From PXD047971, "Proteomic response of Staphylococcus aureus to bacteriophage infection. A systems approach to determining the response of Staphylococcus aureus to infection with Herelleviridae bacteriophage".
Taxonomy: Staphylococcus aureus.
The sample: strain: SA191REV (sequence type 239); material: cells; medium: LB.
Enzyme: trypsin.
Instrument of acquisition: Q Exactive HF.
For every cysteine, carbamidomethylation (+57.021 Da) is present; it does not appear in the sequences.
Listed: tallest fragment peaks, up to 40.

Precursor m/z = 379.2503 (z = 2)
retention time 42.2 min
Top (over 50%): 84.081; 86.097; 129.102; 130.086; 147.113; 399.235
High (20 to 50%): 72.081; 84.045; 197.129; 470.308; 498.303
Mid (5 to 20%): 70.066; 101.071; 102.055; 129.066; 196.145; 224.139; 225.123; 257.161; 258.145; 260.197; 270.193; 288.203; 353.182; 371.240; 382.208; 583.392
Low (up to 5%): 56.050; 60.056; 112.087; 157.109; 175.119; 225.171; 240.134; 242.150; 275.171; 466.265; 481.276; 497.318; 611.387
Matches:
#1 KAQAVIK [65%]
#2 another sequence or form [35%]
Neutral mass: 756.486 Da
Annotation: y(1) = 147.11, y(2) = 260.20, b(4) = 399.24, b(5) = 498.30, b(6) = 611.39, y(1)-H2O = 129.10, y(1)-NH3 = 130.09, b(4)-NH3 = 382.21, b(5)-NH3 = 481.28, a(4) = 371.24, a(5) = 470.31, a(6) = 583.39, V immonium = 72.08, Q-NH3 immonium = 84.05, K-NH3 immonium = 84.08, L/I immonium = 86.10, Q immonium = 101.07